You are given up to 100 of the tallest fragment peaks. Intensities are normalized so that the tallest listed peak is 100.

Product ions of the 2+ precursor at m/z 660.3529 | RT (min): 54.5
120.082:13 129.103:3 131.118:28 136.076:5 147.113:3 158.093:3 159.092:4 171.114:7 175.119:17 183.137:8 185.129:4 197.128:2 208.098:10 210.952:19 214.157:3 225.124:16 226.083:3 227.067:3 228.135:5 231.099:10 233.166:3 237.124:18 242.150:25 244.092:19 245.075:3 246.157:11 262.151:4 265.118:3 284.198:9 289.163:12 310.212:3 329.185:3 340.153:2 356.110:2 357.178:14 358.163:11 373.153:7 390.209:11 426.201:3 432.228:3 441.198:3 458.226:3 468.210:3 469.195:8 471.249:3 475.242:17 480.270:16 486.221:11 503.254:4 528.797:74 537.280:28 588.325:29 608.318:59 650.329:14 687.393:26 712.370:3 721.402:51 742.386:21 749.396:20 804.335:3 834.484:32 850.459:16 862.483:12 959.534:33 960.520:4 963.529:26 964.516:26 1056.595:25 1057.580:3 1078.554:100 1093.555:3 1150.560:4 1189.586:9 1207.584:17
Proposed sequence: LQDELLAFQSR
Probability: 99%
Could also be: none in contention
Chemical formula: C58H94N16O19 | Calculated mass: 1318.6881 Da | Cleavages seen: 9 of 10 | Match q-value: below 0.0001 | Order taken from the database: L1-Q2
Fragment annotation:
F immonium	120.082
y1-NH3	158.093
y1	175.119
internal-LA	185.129
a2	214.157
b2-NH3	225.124
internal-DE-H2O	227.067
b2	242.150
internal-QD	244.092
internal-DE	245.075
y2	262.151
a3	329.185
b3-NH3	340.153
b3	357.178
internal-DEL	358.163
y3	390.209
a4	458.226
b4-H2O	468.210
b4-NH3	469.195
internal-DELL	471.249
b4	486.221
y4	537.280
y5	608.318
y6	721.402
y7	834.484
y8	963.529
y9	1078.554
y10-NH3	1189.586

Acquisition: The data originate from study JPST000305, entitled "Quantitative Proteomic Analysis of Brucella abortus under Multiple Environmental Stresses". Source organism: Brucella abortus. Conditions of this sample: strain: 104-M; material: cells. Digestion protease: trypsin. MS instrument: Q Exactive.